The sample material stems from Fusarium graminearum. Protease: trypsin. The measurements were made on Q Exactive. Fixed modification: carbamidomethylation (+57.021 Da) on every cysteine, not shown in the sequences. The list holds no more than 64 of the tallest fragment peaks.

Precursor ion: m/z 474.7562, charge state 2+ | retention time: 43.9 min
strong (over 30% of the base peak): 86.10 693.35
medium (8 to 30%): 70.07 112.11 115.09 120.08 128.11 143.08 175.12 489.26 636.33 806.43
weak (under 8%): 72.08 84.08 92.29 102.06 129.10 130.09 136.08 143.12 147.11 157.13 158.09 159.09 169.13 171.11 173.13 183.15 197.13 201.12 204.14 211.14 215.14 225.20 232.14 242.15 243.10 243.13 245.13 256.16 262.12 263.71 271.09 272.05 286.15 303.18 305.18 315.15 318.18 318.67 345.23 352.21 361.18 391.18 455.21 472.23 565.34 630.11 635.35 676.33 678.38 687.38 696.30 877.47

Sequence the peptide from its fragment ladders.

Precursor neutral mass is 947.498 Da (m/z 474.7562, charge state 2+).

y fragments, read from the C-terminus, starting with one water and one proton (19.018):
y1 175.12: +156.10 = R
y2 303.18: +128.06 = Q
y3 489.26: +186.08 = W
y4 636.33: +147.07 = F
y5 693.35: +57.02 = G
y6 806.43: +113.08 = L/I
y7 877.47: +71.04 = A
End of the y ladder to MH+: 71.04 = A

b ladder from the N-terminus, baseline proton = 1.007:
b2 143.08: +142.07 = a gap consistent with A + A
b3 256.16: +113.08 = L/I

We match the spectrum to AALGFWQR, calculated mass 947.498 Da. The masses do not tell L from I, so that choice is not read from the ladders.

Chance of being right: 0.99
Peak assignments:
86.10	imm L/I
115.09	a2
120.08	imm F
143.08	b2
143.12	int(LG-CO)
158.09	y1-NH3
159.09	imm W
171.11	int(LG)
175.12	y1
242.15	int(ALG)
256.16	b3
286.15	y2-NH3
303.18	y2
315.15	int(WQ)
318.18	int(LGF)
318.67	y4(2+)
391.18	int(GFW)
472.23	y3-NH3
489.26	y3
636.33	y4
676.33	y5-NH3
693.35	y5
806.43	y6
877.47	y7